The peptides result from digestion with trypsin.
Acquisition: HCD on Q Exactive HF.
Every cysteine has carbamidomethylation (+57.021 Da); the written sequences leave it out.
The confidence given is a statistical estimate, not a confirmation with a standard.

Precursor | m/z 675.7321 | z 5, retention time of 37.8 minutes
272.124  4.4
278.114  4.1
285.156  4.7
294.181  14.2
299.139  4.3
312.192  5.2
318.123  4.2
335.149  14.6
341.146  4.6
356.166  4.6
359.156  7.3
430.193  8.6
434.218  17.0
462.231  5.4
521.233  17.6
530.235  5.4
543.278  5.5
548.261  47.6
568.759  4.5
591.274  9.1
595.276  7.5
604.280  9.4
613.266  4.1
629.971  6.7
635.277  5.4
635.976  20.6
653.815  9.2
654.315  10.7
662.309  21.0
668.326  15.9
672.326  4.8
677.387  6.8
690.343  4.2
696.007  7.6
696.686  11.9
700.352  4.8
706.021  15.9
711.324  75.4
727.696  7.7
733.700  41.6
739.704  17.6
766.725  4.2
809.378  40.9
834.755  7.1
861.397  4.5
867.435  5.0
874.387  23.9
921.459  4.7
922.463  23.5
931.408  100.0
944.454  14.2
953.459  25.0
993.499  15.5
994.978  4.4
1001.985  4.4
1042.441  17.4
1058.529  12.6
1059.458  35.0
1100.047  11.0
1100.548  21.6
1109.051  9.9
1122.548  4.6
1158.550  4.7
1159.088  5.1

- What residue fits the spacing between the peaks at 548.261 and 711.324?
  Observed difference: 163.063. Matching residue: tyrosine (Y). Residue mass: 163.063.

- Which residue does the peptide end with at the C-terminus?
  That is arginine (R).

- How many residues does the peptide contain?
  It contains 31 residues.

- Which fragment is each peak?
  m/z 272.124: int GVD
m/z 278.114: int YN
m/z 285.156: int VQG
m/z 294.181: int PLT-18
m/z 312.192: int PLT
m/z 318.123: y2-17
m/z 335.149: y2
m/z 356.166: y5^2
m/z 430.193: b8-18^2
m/z 434.218: y3
m/z 530.235: y8^2
m/z 548.261: y4
m/z 568.759: b11^2
m/z 595.276: b12-18^2
m/z 604.280: b12^2
m/z 635.976: b19^3
m/z 653.815: b13^2
m/z 654.315: b13^2 iso1
m/z 668.326: b20^3
m/z 672.326: p-17^5
m/z 690.343: y18^3
m/z 706.021: b21^3
m/z 711.324: y5
m/z 739.704: b22^3
m/z 867.435: b17^2
m/z 874.387: y6
m/z 931.408: y7
m/z 944.454: b19-18^2
m/z 953.459: b19^2
m/z 1001.985: b20^2
m/z 1042.441: y8-17
m/z 1058.529: b21^2
m/z 1059.458: y8
m/z 1100.047: b22-18^2
m/z 1100.548: b22-17^2
m/z 1109.051: b22^2

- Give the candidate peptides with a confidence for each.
  1) LAGVDHM[Oxidation]HTGTAVGKLEGDPLTVQGYYNVCR, high, 99%
Probable second peptide in the scan: ASAEALFAESEAR (2+, m/z 676.33): b4 359.156, y4 462.231, b6 543.278, y5 591.274, y6 662.309, y7 809.378, y8 922.463, y9 993.499, y10 1122.548